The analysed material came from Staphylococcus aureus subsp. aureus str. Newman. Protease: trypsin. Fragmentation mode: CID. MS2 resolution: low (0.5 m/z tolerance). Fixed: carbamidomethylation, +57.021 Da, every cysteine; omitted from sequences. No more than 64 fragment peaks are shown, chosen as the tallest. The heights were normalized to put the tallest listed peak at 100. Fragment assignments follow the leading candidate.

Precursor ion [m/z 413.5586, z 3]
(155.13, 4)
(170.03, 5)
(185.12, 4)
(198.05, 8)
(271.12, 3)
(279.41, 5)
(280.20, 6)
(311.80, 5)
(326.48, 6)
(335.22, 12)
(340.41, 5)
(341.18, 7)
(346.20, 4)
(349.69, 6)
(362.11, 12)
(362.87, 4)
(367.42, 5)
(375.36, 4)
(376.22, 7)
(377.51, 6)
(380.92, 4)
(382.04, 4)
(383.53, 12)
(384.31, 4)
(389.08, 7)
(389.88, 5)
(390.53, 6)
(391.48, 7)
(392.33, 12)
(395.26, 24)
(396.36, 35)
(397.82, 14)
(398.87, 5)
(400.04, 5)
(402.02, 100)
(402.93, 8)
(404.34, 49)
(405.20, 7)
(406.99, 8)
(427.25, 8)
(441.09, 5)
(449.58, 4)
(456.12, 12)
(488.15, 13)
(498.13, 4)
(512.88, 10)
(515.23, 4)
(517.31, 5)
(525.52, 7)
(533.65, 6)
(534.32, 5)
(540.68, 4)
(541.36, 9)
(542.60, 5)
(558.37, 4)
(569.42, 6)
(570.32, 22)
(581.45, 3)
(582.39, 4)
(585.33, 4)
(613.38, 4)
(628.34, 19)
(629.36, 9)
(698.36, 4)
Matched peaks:
y1 155.13
y3 341.18
y4 456.12
y5 570.32
y6 698.36
y6 2+ 349.69
b2 280.20
b3 427.25
b4 541.36
b5 2+ 335.22
b6 2+ 392.33
y7-H2O 2+ 397.82
Rank 1: R(+10)LFNQNDSVK(+8) (0.99)
Share of listed intensity explained: 19% | Precursor neutral mass: 1237.654 Da | Residues the ladder does not order: R1-L2, S8-V9